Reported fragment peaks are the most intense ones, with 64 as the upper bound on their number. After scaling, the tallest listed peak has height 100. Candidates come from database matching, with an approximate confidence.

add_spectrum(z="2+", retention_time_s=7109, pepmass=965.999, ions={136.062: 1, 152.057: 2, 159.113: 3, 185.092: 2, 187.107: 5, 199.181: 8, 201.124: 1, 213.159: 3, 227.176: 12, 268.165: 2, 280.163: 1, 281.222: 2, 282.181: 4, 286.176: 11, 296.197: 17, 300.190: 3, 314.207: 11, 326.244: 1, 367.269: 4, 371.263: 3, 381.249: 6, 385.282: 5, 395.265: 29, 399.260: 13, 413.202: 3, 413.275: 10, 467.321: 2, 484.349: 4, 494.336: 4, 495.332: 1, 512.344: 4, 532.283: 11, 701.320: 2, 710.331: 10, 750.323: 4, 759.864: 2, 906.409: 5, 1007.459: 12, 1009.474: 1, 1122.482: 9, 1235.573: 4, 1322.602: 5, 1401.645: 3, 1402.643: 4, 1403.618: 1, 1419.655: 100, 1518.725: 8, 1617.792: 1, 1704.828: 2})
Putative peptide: LISVVPSIDTGVCDQQTR [secure, 99%]
PTMs: none
Theoretical neutral mass: 1929.9830 Da
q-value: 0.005
From protein: Thiol peroxidase (tpx, P66954)
Protein's organism: Staphylococcus aureus
Order not fixed by the main ion series: G11-V12, C13-D14, Q15-R18
Fragment annotation: 532.283 y4, 750.323 y6, 906.409 y8, 1007.459 y9, 1122.482 y10, 1235.573 y11, 1322.602 y12, 1419.655 y13, 710.331 y13^2, 1518.725 y14, 759.864 y14^2, 1617.792 y15, 1704.828 y16, 227.176 b2, 314.207 b3, 413.275 b4, 512.344 b5, 1401.645 y13-H2O, 701.320 y13-H2O^2, 296.197 b3-H2O, 395.265 b4-H2O, 494.336 b5-H2O, 199.181 a2, 385.282 a4, 484.349 a5, 159.113 int(SV-CO), 185.092 int(PS), 187.107 int(SV), 201.124 int(IS), 268.165 int(SVV-H2O), 282.181 int(ISV-H2O), 286.176 int(SVV), 300.190 int(ISV), 399.260 int(ISVV), 413.202 int(PSID), 1402.643 y13-H2O 13C

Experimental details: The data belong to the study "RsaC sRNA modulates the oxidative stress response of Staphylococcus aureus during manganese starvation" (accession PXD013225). The sample material stems from Staphylococcus aureus. Proteins were digested with trypsin.